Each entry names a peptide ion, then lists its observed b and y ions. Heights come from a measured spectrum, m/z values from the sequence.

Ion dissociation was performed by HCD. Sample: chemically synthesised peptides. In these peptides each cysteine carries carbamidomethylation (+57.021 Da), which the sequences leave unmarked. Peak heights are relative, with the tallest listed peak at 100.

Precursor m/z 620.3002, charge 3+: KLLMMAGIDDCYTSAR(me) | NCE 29
1248.578 = 16 b11+,
1171.505 = 4 y10+,
1088.548 = 20 b10+,
1001.399 = 47 y8+,
973.521 = 15 b9+,
886.372 = 24 y7+,
858.494 = 27 b8+,
771.345 = 30 y6+,
745.410 = 59 b7+,
688.388 = 20 b6+,
617.351 = 20 b5+,
611.315 = 88 y5+,
544.778 = 2 b10++,
486.311 = 14 b4+,
448.251 = 100 y4+,
386.176 = 10 y6++,
355.270 = 8 b3+,
347.204 = 35 y3+,
344.698 = 2 b6++,
306.161 = 3 y5++,
260.172 = 5 y2+,
242.186 = 2 b2+,
224.629 = 2 y4++,
189.135 = 10 y1+

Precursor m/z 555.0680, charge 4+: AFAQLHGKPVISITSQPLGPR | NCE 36
1162.673 = 2 b11+,
1055.584 = 1 y10+,
1049.589 = 3 b10+,
968.552 = 1 y9+,
855.468 = 5 y8+,
853.468 = 5 b8+,
754.421 = 6 y7+,
732.422 = 1 b14++,
725.373 = 3 b7+,
681.898 = 2 b13++,
668.352 = 5 b6+,
667.389 = 5 y6+,
625.356 = 6 b12++,
581.840 = 2 b11++,
560.314 = 1 b16+++,
539.330 = 100 y5+,
531.293 = 2 b5+,
525.298 = 2 b10++,
442.277 = 22 y4+,
418.208 = 3 b4+,
329.193 = 29 y3+,
290.150 = 3 b3+,
272.172 = 4 y2+,
270.169 = 20 y5++,
219.113 = 13 b2+,
175.119 = 5 y1+

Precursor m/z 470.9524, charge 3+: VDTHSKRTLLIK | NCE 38
1151.653 = 4 b10+,
1095.700 = 4 y9+,
1038.569 = 3 b9+,
958.641 = 50 y8+,
925.485 = 2 b8+,
871.609 = 12 y7+,
743.514 = 9 y6+,
656.391 = 28 y11++,
598.877 = 21 y10++,
576.330 = 11 b10++,
548.353 = 30 y9++,
540.241 = 2 b5+,
519.788 = 15 b9++,
486.365 = 2 y4+,
479.824 = 14 y8++,
463.246 = 3 b8++,
453.209 = 4 b4+,
436.308 = 2 y7++,
373.281 = 7 y3+,
316.150 = 3 b3+,
260.197 = 34 y2+,
215.103 = 38 b2+,
187.144 = 5 y3++,
147.113 = 100 y1+

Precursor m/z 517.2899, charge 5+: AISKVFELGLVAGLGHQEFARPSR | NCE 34
969.021 = 3 y18++,
945.540 = 8 b9+,
904.500 = 6 y17++,
888.519 = 2 b8+,
847.958 = 12 y16++,
819.447 = 6 y15++,
775.435 = 16 b7+,
762.905 = 33 y14++,
733.410 = 3 y6+,
713.371 = 100 y13++,
677.852 = 72 y12++,
649.342 = 19 y11++,
646.392 = 6 b6+,
603.336 = 3 y17+++,
592.800 = 61 y10++,
565.641 = 2 y16+++,
564.289 = 20 y9++,
546.634 = 4 y15+++,
508.939 = 13 y14+++,
499.324 = 6 b5+,
495.759 = 16 y8++,
475.916 = 48 y13+++,
473.274 = 3 b9++,
452.237 = 28 y12+++,
433.230 = 9 y11+++,
431.730 = 3 y7++,
395.535 = 13 y10+++,
388.221 = 2 b7++,
376.528 = 11 y9+++,
367.209 = 5 y6++,
359.204 = 7 y3+,
185.128 = 12 b2+,
175.119 = 9 y1+

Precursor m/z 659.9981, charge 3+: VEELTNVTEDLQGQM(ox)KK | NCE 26
1292.651 = 1 y11+,
1193.583 = 8 y10+,
1092.535 = 4 y9+,
963.493 = 3 y8+,
939.959 = 34 y16++,
875.438 = 100 y15++,
848.466 = 4 y7+,
810.917 = 31 y14++,
754.375 = 49 y13++,
735.382 = 3 y6+,
703.851 = 19 y12++,
686.336 = 1 b6+,
646.829 = 7 y11++,
607.323 = 5 y5+,
597.295 = 12 y10++,
572.293 = 1 b5+,
546.771 = 1 y9++,
471.245 = 3 b4+,
424.737 = 1 y7++,
358.161 = 15 b3+,
229.118 = 42 b2+,
147.113 = 2 y1+

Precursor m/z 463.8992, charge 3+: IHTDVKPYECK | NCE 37
1139.540 = 1 y9+,
1038.492 = 1 y8+,
923.466 = 3 y7+,
824.397 = 7 y6+,
696.302 = 88 y5+,
638.803 = 2 y10++,
599.249 = 37 y4+,
570.274 = 2 y9++,
566.293 = 4 b5+,
519.750 = 1 y8++,
467.225 = 24 b4+,
462.236 = 2 y7++,
436.186 = 28 y3+,
412.702 = 7 y6++,
352.198 = 9 b3+,
348.655 = 38 y5++,
307.143 = 100 y2+,
251.150 = 96 b2+,
147.113 = 16 y1+

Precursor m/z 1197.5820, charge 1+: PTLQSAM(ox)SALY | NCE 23
1016.508 = 100 b10+,
999.482 = 10 y9+,
903.424 = 53 b9+,
886.398 = 8 y8+,
832.387 = 18 b8+,
758.339 = 6 y7+,
745.355 = 19 b7+,
671.307 = 2 y6+,
598.320 = 11 b6+,
527.282 = 8 b5+,
440.250 = 12 b4+

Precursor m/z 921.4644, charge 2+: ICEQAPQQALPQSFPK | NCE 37
1311.706 = 3 y12+,
1240.668 = 21 y11+,
1143.616 = 2 y10+,
1015.557 = 5 y9+,
887.499 = 10 y8+,
816.461 = 11 y7+,
703.377 = 100 y6+,
620.838 = 2 y11++,
606.325 = 4 y5+,
602.260 = 7 b5+,
531.223 = 6 b4+,
478.266 = 15 y4+,
403.165 = 14 b3+,
391.234 = 11 y3+,
274.122 = 33 b2+,
244.166 = 35 y2+,
147.113 = 6 y1+